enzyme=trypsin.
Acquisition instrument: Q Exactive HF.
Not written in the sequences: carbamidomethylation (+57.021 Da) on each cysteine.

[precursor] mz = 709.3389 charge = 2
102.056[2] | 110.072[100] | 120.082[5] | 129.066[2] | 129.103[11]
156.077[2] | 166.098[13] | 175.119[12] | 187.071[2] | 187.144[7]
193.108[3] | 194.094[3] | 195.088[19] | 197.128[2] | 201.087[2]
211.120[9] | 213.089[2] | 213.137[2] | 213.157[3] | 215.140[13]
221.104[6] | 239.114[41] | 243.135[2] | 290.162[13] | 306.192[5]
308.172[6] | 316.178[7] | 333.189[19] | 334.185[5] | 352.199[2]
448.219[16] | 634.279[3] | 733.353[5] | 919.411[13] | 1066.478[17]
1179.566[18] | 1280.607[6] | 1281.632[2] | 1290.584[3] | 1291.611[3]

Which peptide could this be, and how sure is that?
HTIFGEVADDASR
Confidence: very high
Not ruled out: none

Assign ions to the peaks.
102.056 is E immonium, 110.072 is H immonium, 120.082 is F immonium, 175.119 is y1, 187.071 is int GE, 187.144 is int TI-CO, 197.128 is int TI-H2O, 211.120 is a2, 215.140 is int TI, 221.104 is b2-H2O, 239.114 is b2, 333.189 is y3, 334.185 is b3-H2O, 352.199 is b3, 448.219 is y4, 634.279 is y6, 733.353 is y7, 919.411 is y9, 1066.478 is y10, 1179.566 is y11, 1280.607 is y12